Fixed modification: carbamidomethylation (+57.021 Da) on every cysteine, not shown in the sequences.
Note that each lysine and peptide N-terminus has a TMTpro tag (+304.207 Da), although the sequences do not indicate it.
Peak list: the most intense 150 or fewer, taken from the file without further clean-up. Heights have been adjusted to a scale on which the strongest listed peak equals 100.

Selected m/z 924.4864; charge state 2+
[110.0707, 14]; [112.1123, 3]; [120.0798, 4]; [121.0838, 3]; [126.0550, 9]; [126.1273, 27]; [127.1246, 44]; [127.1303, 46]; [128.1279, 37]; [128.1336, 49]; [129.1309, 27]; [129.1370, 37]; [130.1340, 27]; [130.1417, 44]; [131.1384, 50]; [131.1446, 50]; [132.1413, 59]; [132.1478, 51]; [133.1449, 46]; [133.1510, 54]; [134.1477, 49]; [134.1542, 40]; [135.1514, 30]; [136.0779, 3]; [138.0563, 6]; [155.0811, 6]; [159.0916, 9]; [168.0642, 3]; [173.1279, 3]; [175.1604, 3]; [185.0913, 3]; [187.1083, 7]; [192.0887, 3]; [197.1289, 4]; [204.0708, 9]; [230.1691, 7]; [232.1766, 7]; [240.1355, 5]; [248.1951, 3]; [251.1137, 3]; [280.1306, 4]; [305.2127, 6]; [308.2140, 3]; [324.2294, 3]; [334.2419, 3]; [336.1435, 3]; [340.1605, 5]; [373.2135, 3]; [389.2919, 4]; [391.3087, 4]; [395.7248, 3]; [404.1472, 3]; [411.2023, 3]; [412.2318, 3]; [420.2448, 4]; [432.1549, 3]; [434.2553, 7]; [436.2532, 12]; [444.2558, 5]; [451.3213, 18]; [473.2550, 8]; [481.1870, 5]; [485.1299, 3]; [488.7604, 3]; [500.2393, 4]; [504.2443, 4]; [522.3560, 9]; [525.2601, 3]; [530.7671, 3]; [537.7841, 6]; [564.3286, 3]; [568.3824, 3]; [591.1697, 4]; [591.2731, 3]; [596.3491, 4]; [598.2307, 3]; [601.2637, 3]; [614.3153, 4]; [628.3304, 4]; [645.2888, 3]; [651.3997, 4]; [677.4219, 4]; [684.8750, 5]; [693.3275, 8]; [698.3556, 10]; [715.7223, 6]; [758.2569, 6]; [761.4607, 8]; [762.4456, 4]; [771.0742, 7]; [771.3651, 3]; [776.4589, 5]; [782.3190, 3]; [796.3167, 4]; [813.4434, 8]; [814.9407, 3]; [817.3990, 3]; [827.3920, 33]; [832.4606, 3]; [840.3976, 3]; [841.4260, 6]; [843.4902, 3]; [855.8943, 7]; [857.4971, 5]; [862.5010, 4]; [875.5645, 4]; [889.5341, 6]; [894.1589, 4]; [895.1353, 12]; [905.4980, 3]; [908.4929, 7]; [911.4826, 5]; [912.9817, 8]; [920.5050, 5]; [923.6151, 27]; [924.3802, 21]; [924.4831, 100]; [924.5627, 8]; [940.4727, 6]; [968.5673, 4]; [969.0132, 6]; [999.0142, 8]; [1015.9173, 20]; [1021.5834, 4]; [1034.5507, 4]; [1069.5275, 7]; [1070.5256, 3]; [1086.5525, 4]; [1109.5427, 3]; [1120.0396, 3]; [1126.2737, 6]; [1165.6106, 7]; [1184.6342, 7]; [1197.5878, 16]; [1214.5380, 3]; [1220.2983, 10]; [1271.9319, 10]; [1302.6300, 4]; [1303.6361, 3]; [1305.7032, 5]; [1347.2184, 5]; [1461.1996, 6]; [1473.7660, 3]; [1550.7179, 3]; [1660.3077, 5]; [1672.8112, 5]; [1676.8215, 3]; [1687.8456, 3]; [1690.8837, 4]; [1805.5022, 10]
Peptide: MFDELEQEAK, very high, 99%
Modified residues: only the fixed ones; Monoisotopic mass: 1846.9632 Da; Mass error: -2.7 ppm; Explained intensity: 63%; Cleavages seen: 8 of 9; Protein's organism: Homo sapiens
Assignments:
120.0798,Imm-F
126.1273,reporter ion
127.1246,reporter ion
127.1303,reporter ion
128.1279,reporter ion
128.1336,reporter ion
129.1309,reporter ion
129.1370,reporter ion
130.1340,reporter ion
130.1417,reporter ion
131.1384,reporter ion
131.1446,reporter ion
132.1413,reporter ion
132.1478,reporter ion
133.1449,reporter ion
133.1510,reporter ion
134.1477,reporter ion
134.1542,reporter ion
135.1514,reporter ion
305.2127,intact tag
436.2532,b(1)
451.3213,y(1)
522.3560,y(2)
651.3997,y(3)
698.3556,b(3)
761.4607,y(4)-H2O
762.4456,y(4)-NH3
827.3920,b(4)
908.4929,y(5)
924.4831,p^2+
940.4727,b(5)
1021.5834,y(6)
1069.5275,b(6)
1070.5256,b(6) isotope
1197.5878,b(7)

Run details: Organism: Homo sapiens. The digest was prepared with trypsin. The instrument was Orbitrap Astral, and the fragmentation method was HCD.